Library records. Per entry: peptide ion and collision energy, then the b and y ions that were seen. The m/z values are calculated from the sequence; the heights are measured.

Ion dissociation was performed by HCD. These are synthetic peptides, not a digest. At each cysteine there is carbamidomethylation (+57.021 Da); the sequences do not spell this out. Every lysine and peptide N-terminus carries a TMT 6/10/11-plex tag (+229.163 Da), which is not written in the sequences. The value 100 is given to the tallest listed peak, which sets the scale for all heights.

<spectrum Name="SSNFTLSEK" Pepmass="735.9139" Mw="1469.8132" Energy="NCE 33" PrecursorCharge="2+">
<masses>317.202 376.276 404.234 505.318 518.277 592.350 665.346 705.434 766.393 806.482 879.477 953.551 966.509 1067.593 1095.552 1154.625</masses>
<heights>53.0 100.0 32.0 36.0 51.0 81.0 50.0 51.0 58.0 52.0 40.0 18.0 21.0 17.0 21.0 20.0</heights>
<assignment>"b(1)+" "y(1)+" "b(2)+" "y(2)+" "b(3)+" "y(3)+" "b(4)+" "y(4)+" "b(5)+" "y(5)+" "b(6)+" "y(6)+" "b(7)+" "y(7)+" "b(8)+" "y(8)+"</assignment>
</spectrum>

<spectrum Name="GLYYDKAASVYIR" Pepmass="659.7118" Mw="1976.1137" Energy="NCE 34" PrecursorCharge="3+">
<masses>175.119 287.192 288.203 400.276 451.266 550.335 563.339 568.853 599.847 626.367 635.366 637.367 670.884 707.898 708.404 714.400 726.402 763.935 779.441 789.430 841.429 845.466 845.972 902.008</masses>
<heights>61.0 10.0 4.0 14.0 3.0 1.0 12.0 100.0 15.0 6.0 16.0 8.0 15.0 9.0 12.0 35.0 4.0 36.0 6.0 11.0 33.0 34.0 31.0 18.0</heights>
<assignment>"y(1)+" "b(1)+" "y(2)+" "b(2)+" "y(3)+" "y(4)+" "b(3)+" "y(8)++" "b(6)++" "y(9)++" "b(7)++" "y(5)+" "b(8)++" "y(10)++" "y(6)+" "b(9)++" "b(4)+" "b(10)++" "y(7)+" "y(11)++" "b(5)+" "b(11)++" "y(12)++" "b(12)++"</assignment>
</spectrum>

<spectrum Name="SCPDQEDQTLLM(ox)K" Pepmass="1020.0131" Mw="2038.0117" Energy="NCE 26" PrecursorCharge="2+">
<masses>317.202 376.276 477.233 523.311 689.313 978.586 1061.441</masses>
<heights>25.0 50.0 75.0 25.0 100.0 50.0 50.0</heights>
<assignment>"b(1)+" "y(1)+" "b(2)+" "y(2)+" "b(4)+" "y(6)+" "b(7)+"</assignment>
</spectrum>

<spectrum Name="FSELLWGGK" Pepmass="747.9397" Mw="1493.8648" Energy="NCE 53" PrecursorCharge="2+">
<masses>376.276 377.239 433.297 464.271 490.319 593.313 676.398 706.397 789.482 819.481</masses>
<heights>12.0 49.0 12.0 46.0 23.0 100.0 9.0 22.0 3.0 3.0</heights>
<assignment>"y(1)+" "b(1)+" "y(2)+" "b(2)+" "y(3)+" "b(3)+" "y(4)+" "b(4)+" "y(5)+" "b(5)+"</assignment>
</spectrum>

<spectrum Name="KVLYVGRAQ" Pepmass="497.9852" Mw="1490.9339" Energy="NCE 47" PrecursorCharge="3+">
<masses>147.076 218.114 294.218 343.752 374.215 400.294 431.236 481.826 530.305 559.871 587.428 686.497 693.368 799.581 806.452 905.520 962.644</masses>
<heights>30.0 22.0 50.0 56.0 3.0 100.0 15.0 62.0 14.0 12.0 14.0 6.0 20.0 6.0 13.0 13.0 7.0</heights>
<assignment>"y(1)+" "y(2)+" "b(1)++" "b(2)++" "y(3)+" "b(3)++" "y(4)+" "b(4)++" "y(5)+" "b(6)++" "b(1)+" "b(2)+" "y(6)+" "b(3)+" "y(7)+" "y(8)+" "b(4)+"</assignment>
</spectrum>

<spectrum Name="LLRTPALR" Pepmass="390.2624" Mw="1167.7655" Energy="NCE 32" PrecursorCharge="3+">
<masses>175.119 228.650 279.174 288.203 306.723 343.254 357.247 359.240 405.774 413.767 441.292 456.293 497.834 557.341 810.540 881.577</masses>
<heights>62.0 27.0 1.0 8.0 41.0 74.0 12.0 30.0 4.0 13.0 48.0 100.0 26.0 36.0 7.0 7.0</heights>
<assignment>"y(1)+" "y(4)++" "y(5)++" "y(2)+" "b(3)++" "b(1)+" "b(4)++" "y(3)+" "b(5)++" "y(7)++" "b(6)++" "y(4)+" "b(7)++" "y(5)+" "b(5)+" "b(6)+"</assignment>
</spectrum>